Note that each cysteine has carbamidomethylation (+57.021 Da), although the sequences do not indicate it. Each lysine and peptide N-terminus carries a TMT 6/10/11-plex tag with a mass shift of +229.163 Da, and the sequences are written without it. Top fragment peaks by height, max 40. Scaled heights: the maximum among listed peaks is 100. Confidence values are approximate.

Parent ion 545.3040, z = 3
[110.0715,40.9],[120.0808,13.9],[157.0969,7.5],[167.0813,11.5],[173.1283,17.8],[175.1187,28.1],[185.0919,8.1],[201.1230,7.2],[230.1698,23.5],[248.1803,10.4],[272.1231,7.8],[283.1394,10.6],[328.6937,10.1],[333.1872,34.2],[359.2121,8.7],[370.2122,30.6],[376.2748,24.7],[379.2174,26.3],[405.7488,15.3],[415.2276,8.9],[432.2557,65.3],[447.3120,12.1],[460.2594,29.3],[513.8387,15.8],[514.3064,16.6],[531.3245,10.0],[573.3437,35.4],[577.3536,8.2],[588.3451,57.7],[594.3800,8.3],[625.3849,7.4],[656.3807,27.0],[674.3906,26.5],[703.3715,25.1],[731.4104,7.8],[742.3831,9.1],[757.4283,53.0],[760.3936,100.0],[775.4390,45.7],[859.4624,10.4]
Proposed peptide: ETLTTVGN(+0.98)GVVGTR
Reliability: 99%
Modified residues: deamidation on N8
Monoisotopic mass: 1632.8886 Da
Precursor error: +1.0 ppm
Cleavages seen: 12 of 13
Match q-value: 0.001
Measured neutral mass: 1632.890 Da
Order not shown by the fragments: G12-T13
Interpreted peaks:
int VG	157.10
int TV-CO	173.13
y1+	175.12
int TV	201.12
whole tag	230.17
int VGN(+0.98)	272.12
y3+	333.19
b1+	359.21
y4-NH3+	415.23
y4+	432.26
b2+	460.26
y5+	531.32
b3+	573.34
y6+	588.35
b4-H2O+	656.38
b4+	674.39
y7+	703.37
y8-H2O+	742.38
b5-H2O+	757.43
y8+	760.39
b5+	775.44
y9+	859.46

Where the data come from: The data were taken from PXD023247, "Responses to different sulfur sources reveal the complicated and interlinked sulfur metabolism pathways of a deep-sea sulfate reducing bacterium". Source species: Oceanidesulfovibrio marinus. enzyme=trypsin. Spectra from Q Exactive Plus, fragmentation method HCD.